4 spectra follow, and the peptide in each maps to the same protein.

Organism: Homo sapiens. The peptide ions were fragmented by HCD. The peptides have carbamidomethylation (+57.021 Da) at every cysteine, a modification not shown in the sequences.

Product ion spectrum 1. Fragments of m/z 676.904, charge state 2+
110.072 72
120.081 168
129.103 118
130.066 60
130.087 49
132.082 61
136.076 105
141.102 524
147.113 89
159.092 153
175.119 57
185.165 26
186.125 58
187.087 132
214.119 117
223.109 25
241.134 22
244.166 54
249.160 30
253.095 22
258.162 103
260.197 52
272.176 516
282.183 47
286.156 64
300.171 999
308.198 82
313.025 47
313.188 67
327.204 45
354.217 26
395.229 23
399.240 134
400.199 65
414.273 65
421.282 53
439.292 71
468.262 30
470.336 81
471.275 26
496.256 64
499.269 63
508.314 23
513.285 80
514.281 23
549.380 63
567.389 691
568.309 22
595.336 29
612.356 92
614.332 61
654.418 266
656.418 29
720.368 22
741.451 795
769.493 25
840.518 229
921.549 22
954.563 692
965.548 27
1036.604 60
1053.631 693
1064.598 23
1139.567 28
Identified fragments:
| m/z | ion |
|---|---|
| 147.113 | y1 |
| 260.197 | y2 |
| 470.336 | y4 |
| 567.389 | y5 |
| 654.418 | y6 |
| 741.451 | y7 |
| 840.518 | y8 |
| 954.563 | y9 |
| 1053.631 | y10 |
| 300.171 | b2 |
| 399.240 | b3 |
| 513.285 | b4 |
| 612.356 | b5 |
| 129.103 | y1-H2O |
| 130.087 | y1-NH3 |
| 1036.604 | y10-NH3 |
| 496.256 | b4-NH3 |
| 272.176 | a2 |
| 186.125 | int VN-CO |
| 214.119 | int VN |
| 258.162 | int WV-CO |
| 286.156 | int WV |
| 308.198 | int PPL |
| 313.188 | int VNV |
| 395.229 | int SPPL |
| 400.199 | int WVN |
| 421.282 | int PPLL |
| 499.269 | int WVNV |
| 159.092 | Imm-W |
Assignment: IWVNVSSPPLLK (high, 99%)

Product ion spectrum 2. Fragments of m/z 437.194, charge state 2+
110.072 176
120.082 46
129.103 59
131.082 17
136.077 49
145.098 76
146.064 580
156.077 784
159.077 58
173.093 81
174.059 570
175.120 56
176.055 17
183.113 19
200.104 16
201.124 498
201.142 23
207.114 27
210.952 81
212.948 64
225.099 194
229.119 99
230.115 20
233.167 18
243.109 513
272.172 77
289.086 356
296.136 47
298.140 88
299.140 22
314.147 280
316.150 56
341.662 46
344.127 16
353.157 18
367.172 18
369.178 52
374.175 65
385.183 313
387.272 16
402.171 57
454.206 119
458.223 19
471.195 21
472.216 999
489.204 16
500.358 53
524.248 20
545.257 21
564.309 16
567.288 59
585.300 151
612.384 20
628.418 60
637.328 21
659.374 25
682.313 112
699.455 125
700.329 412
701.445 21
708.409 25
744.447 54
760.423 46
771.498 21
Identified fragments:
| m/z | ion |
|---|---|
| 156.077 | y1 |
| 243.109 | y2 |
| 314.147 | y3 |
| 385.183 | y4 |
| 472.216 | y5 |
| 585.300 | y6 |
| 700.329 | y7 |
| 174.059 | b1 |
| 289.086 | b2 |
| 402.171 | b3 |
| 489.204 | b4 |
| 225.099 | y2-H2O |
| 296.136 | y3-H2O |
| 367.172 | y4-H2O |
| 454.206 | y5-H2O |
| 567.288 | y6-H2O |
| 682.313 | y7-H2O |
| 341.662 | y7-H2O++ |
| 471.195 | b4-H2O |
| 146.064 | a1 |
| 374.175 | a3 |
| 131.082 | int SA-CO |
| 159.077 | int SA |
| 183.113 | int LS-H2O |
| 201.124 | int LS |
| 229.119 | int DL |
| 230.115 | int SAA |
| 298.140 | int DLS-H2O |
| 316.150 | int DLS |
| 110.072 | Imm-H |
Assignment: [+42.0106]-MDLSAASH (high, 99%)

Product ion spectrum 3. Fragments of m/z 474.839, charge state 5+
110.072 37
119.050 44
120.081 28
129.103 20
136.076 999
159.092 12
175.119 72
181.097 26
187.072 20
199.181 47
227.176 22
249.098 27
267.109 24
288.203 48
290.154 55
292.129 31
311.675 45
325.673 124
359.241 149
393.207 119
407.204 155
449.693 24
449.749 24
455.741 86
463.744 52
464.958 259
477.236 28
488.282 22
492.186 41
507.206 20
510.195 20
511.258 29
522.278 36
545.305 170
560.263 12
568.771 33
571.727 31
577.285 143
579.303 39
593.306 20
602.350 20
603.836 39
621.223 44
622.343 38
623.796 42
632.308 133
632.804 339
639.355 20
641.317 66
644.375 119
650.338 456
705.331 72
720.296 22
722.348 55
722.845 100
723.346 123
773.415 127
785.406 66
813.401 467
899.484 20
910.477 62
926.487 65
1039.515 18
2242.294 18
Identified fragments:
| m/z | ion |
|---|---|
| 175.119 | y1 |
| 288.203 | y2 |
| 359.241 | y3 |
| 488.282 | y4 |
| 545.305 | y5 |
| 644.375 | y6 |
| 773.415 | y7 |
| 910.477 | y8 |
| 455.741 | y8++ |
| 1039.515 | y9 |
| 577.285 | y10++ |
| 641.317 | y11++ |
| 722.845 | y12++ |
| 522.278 | b4 |
| 579.303 | b5 |
| 290.154 | b5++ |
| 650.338 | b6 |
| 325.673 | b6++ |
| 813.401 | b7 |
| 407.204 | b7++ |
| 926.487 | b8 |
| 463.744 | b8++ |
| 511.258 | y9-H2O++ |
| 568.771 | y10-NH3++ |
| 632.308 | y11-H2O++ |
| 632.804 | y11-NH3++ |
| 622.343 | a6 |
| 785.406 | a7 |
| 187.072 | int GE |
| 249.098 | int EH-H2O |
| 267.109 | int EH |
| 292.129 | int YQ |
| 510.195 | int NEHE |
| 110.072 | Imm-H |
| 136.076 | Imm-Y |
| 723.346 | y12++ isotope |
Assignment: RHIDGAYIYQNEHEVGEAIR (high, 99%)

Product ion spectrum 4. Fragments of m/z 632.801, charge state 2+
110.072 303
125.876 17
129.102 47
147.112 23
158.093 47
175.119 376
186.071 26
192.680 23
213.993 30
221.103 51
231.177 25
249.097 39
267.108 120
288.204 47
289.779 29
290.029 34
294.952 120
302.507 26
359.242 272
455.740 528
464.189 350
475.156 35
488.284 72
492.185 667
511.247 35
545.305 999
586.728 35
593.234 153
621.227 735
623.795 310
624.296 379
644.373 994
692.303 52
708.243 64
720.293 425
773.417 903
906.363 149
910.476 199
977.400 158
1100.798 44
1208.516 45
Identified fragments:
| m/z | ion |
|---|---|
| 175.119 | y1 |
| 288.204 | y2 |
| 359.242 | y3 |
| 488.284 | y4 |
| 545.305 | y5 |
| 644.373 | y6 |
| 773.417 | y7 |
| 910.476 | y8 |
| 455.740 | y8++ |
| 492.185 | b4 |
| 621.227 | b5 |
| 720.293 | b6 |
| 906.363 | b8 |
| 977.400 | b9 |
| 158.093 | y1-NH3 |
| 475.156 | b4-NH3 |
| 464.189 | a4 |
| 593.234 | a5 |
| 692.303 | a6 |
| 623.795 | parent-H2O++ |
| 249.097 | int EH-H2O |
| 267.108 | int EH |
| 110.072 | Imm-H |
| 624.296 | parent-H2O++ isotope |
Assignment: [-17.0265]-QNEHEVGEAIR (high, 99%)

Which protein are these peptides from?
Aldo-keto reductase family 1 member D1 (AKR1D1, P51857).

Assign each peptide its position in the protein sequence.
MDLSAASH (1-8), RHIDGAYIYQNEHEVGEAIR (50-69), QNEHEVGEAIR (59-69), IWVNVSSPPLLK (229-240).

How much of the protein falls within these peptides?
The peptides cover 40 of the 326 residues, i.e. 12%.